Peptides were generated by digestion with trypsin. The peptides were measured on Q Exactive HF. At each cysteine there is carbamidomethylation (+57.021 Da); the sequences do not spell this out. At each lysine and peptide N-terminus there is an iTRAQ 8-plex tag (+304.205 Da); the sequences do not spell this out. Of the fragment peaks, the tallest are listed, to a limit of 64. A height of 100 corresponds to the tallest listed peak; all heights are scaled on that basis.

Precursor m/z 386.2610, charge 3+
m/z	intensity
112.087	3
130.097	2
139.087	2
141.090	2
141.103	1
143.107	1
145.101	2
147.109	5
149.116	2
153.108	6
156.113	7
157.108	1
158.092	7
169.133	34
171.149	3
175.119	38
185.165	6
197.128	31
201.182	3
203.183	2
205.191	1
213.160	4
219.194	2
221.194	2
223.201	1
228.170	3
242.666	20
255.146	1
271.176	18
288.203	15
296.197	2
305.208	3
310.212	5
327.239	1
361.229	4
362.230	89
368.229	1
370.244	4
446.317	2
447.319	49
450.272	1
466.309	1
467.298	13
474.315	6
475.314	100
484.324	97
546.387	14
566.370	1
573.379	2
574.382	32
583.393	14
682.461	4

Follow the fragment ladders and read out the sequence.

A precursor at m/z 386.2610 with charge 3+ means a neutral mass of 1155.761 Da.

y series | from C-terminus | start H2O + H+ (19.018):
y1 175.119: +156.101 = R
y2 288.203: +113.084 = L/I
y4 484.324: +196.121 = possibly P + V (order not shown)
y5 583.393: +99.069 = V
y6 682.461: +99.068 = V
Delta mass, final y ion to intact peptide (MH+): 474.31 = possibly A + V, or G + L/I, after taking off the terminal +304.21 (order not shown)

b series from the N-terminal end, starting value H+ (1.007):
b1 362.230: +361.223 = G with the terminal +304.21
b2 475.314: +113.084 = L/I
b3 574.382: +99.068 = V

Partial sequence: GLVV(196.121 Da)LR. L is written for L/I.

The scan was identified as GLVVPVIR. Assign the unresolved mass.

Gap 196.121 -> PV (196.121)
Total: 1155.765 Da calculated, 1155.761 Da from the precursor.

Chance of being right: 0.99
Matched peaks:
175.12,y1
288.20,y2
484.32,y4
242.67,y4++
583.39,y5
682.46,y6
362.23,b1
475.31,b2
574.38,b3
157.11,y1-H2O
158.09,y1-NH3
271.18,y2-NH3
370.24,y3-NH3
467.30,y4-NH3
566.37,y5-NH3
447.32,a2
546.39,a3
169.13,int. VP-CO
185.17,int. LV-CO
197.13,int. VP
213.16,int. LV
296.20,int. VVP
310.21,int. PVI
112.09,imm(R-NH3)